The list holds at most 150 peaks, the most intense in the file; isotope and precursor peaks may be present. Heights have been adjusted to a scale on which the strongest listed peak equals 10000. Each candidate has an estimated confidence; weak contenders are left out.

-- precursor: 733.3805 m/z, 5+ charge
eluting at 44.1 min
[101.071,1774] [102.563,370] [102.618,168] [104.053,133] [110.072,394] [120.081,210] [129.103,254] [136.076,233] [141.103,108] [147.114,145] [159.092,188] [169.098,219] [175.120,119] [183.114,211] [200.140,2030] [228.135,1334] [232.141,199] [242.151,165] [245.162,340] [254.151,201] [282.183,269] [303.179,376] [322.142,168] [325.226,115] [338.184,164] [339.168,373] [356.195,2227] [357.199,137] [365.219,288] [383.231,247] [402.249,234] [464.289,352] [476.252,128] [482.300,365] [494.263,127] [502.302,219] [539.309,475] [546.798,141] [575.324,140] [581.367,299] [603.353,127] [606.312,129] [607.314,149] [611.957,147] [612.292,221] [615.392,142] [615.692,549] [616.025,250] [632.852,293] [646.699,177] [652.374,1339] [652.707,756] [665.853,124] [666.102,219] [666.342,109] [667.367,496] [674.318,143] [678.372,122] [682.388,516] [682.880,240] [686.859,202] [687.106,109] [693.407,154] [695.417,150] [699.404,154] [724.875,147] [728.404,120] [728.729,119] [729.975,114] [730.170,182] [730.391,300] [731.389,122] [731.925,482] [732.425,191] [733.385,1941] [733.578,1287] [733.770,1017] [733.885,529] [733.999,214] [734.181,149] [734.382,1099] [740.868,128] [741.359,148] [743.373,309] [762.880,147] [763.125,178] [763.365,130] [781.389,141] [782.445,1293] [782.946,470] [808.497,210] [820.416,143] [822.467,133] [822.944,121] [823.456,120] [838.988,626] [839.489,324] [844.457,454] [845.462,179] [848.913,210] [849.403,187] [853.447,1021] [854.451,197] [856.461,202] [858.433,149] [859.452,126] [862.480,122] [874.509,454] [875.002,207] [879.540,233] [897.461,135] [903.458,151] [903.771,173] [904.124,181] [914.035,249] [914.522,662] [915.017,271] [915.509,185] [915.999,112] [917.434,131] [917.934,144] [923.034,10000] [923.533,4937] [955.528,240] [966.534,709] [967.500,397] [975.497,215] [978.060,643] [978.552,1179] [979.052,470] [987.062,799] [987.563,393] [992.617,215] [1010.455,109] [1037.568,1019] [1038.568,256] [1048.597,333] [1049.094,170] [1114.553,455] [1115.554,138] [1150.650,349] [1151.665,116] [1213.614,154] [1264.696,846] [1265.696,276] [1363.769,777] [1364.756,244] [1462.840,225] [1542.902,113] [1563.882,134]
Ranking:
1. LRDSVGDIVHSWDSEHWLSKINLMNDLGNLAK (45%)
2. LRDSVGDIVHSWDSEHWISKINLMNDLGNLAK (45%)
These differ only by I and L, which have the same mass.
Neutral mass: 3661.866 Da
Peak labels for the first candidate: imm(M) (104.053), imm(H) (110.072), y1-H2O+ (129.103), y1+ (147.114), imm(W) (159.092), y2-H2O+ (200.140), y5+ (502.302), b10++ (546.798), b16+++ (611.957), b16+++ M+1 (612.292), y6+ (615.392), prec-NH3^5 (729.975), prec-NH3^5 M+1 (730.170), b13++ (740.868), b7+ (743.373), y15++ (822.467), y8+ (844.457), y8+ M+1 (845.462), b15++ (848.913), b8+ (856.461), y23+++ (903.458), b16++ (917.434), b16++ M+1 (917.934), b9+ (955.528), y9+ (975.497)
Looks chimeric with: NLQPALTVVNLALWQHVAGR/3 at m/z 734.09, with y1+ (175.120), b2+ (228.135), y2+ (232.141), y3+ (303.179), b3+ (356.195), y4+ (402.249), y5+ (539.309), y6+ (667.367), y7+ (853.447), y8+ (966.534), y9+ (1037.568), y10+ (1150.650), y11+ (1264.696), y12+ (1363.769), y13+ (1462.840), y14+ (1563.882)

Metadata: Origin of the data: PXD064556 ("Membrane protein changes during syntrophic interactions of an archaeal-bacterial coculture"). The study's record names Nitratidesulfovibrio vulgaris str. Hildenborough and Methanococcus maripaludis S2. The sample: material: whole cells; medium: CCMA medium, anaerobic, 37 °C; time: stationary phase. The digestion used trypsin. Fragmentation was carried out by HCD, with Orbitrap Exploris 480 as the instrument.